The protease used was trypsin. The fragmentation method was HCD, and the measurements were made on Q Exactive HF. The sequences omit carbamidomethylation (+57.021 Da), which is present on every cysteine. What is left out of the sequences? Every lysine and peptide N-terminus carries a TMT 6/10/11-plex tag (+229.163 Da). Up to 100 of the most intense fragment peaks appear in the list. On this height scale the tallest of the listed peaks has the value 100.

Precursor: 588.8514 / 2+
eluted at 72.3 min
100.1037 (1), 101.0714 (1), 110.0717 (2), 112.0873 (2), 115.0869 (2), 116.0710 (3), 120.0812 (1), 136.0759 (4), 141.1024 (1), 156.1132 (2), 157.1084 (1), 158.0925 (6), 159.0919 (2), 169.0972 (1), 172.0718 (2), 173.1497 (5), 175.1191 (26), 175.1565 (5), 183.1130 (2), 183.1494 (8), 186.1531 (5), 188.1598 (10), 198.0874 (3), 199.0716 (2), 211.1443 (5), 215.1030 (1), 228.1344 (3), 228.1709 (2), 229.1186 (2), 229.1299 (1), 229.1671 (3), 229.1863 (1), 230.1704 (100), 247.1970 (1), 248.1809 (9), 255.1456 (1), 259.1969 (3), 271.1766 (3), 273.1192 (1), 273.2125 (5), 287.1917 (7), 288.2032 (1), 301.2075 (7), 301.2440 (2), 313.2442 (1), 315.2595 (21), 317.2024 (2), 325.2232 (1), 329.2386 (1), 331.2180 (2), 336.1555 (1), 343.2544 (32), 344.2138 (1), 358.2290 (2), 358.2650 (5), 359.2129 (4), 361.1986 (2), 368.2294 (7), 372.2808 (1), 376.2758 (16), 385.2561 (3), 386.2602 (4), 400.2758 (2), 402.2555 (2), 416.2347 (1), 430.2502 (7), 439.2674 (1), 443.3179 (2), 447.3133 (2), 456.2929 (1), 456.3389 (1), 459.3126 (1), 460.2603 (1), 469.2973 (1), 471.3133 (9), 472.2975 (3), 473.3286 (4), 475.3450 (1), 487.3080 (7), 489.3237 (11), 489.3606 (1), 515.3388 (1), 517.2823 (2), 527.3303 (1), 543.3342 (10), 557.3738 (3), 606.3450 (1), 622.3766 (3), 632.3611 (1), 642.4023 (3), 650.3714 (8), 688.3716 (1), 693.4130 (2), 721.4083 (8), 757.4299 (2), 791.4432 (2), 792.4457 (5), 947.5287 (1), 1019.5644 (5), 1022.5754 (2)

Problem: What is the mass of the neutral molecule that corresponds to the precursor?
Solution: 1175.688 Da. Working: subtract the proton mass 1.00728 from the m/z, then multiply by 2.

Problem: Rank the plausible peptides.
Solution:
  GVTYAAPLR, 0.99

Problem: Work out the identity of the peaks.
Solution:
- 175.1191: y1
- 288.2032: y2
- 385.2561: y3
- 456.2929: y4
- 527.3303: y5
- 791.4432: y7
- 287.1917: b1
- 386.2602: b2
- 487.3080: b3
- 650.3714: b4
- 721.4083: b5
- 792.4457: b6
- 157.1084: y1-H2O
- 158.0925: y1-NH3
- 271.1766: y2-NH3
- 368.2294: y3-NH3
- 439.2674: y4-NH3
- 469.2973: b3-H2O
- 632.3611: b4-H2O
- 259.1969: a1
- 358.2650: a2
- 459.3126: a3
- 622.3766: a4
- 693.4130: a5
- 336.1555: internal-TYA
- 112.0873: R-NH3 immonium
- 136.0759: Y immonium
- 230.1704: whole tag

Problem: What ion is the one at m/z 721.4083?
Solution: The signal at m/z 721.4083 corresponds to b5, namely the first 5 residues (GVTYA), charge 1+.

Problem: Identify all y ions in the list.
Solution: y1, y2, y3, y4, y5 and y7.